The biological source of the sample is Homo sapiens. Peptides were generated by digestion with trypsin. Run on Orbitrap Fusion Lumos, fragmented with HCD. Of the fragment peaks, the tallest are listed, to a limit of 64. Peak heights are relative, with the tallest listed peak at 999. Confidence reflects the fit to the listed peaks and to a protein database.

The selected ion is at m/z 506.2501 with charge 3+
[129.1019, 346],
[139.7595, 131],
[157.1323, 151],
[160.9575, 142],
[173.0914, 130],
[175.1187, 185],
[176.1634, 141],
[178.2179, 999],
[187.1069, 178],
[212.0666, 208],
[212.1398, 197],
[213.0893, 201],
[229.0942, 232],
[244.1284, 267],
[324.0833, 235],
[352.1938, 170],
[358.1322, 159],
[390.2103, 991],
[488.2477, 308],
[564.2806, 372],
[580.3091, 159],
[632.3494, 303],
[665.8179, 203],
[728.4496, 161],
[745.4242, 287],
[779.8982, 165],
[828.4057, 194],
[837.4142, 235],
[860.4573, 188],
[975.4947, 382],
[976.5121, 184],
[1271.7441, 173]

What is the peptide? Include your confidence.
NNEALDDLK(+114.04)SQR
Confidence: very strong, 99%

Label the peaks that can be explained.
{"y1": 175.1187, "y3": 390.2103, "y4": 632.3494, "y5": 745.4242, "y6": 860.4573, "y7": 975.4947, "y7^2+": 488.2477, "y9^2+": 580.3091, "b2": 229.0942, "b3": 358.1322, "b9^2+": 564.2806, "b2-NH3": 212.0666}